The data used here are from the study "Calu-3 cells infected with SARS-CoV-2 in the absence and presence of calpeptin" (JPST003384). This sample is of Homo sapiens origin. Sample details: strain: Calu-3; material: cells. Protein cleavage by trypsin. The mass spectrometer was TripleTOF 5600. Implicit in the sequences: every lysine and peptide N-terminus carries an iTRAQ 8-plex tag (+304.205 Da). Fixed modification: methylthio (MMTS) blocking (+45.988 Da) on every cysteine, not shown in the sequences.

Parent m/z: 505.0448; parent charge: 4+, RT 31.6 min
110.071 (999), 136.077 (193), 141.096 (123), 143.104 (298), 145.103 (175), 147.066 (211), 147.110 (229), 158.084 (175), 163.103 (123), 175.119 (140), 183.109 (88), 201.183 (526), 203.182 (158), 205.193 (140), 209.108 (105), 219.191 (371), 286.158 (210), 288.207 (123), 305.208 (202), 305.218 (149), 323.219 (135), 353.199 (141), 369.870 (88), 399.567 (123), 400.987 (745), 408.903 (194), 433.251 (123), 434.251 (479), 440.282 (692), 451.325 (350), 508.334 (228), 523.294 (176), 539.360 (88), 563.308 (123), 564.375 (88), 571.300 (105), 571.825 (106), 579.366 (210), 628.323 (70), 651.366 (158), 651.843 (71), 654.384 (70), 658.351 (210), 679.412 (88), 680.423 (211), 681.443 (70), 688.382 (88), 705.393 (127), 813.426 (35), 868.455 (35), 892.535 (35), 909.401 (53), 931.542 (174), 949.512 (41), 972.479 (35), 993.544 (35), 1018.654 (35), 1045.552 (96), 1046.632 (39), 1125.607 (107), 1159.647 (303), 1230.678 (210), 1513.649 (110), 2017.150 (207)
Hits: {"REDLLNNAAHAGK": "90%"}
Mods: only the fixed ones; Bond coverage: 9 of 12; Species: Homo sapiens; Measured neutral mass: 2016.150 Da; Order taken from the database: R1-D3
Assigned peaks:
imm. H	110.071
b_3 2+	353.199
y_1	451.325
y_2	508.334
b_6 2+	523.294
y_3	579.366
b_9 2+	651.366
b_3	705.393
b_5	931.542
b_7	1159.647
b_8	1230.678
prec	2017.150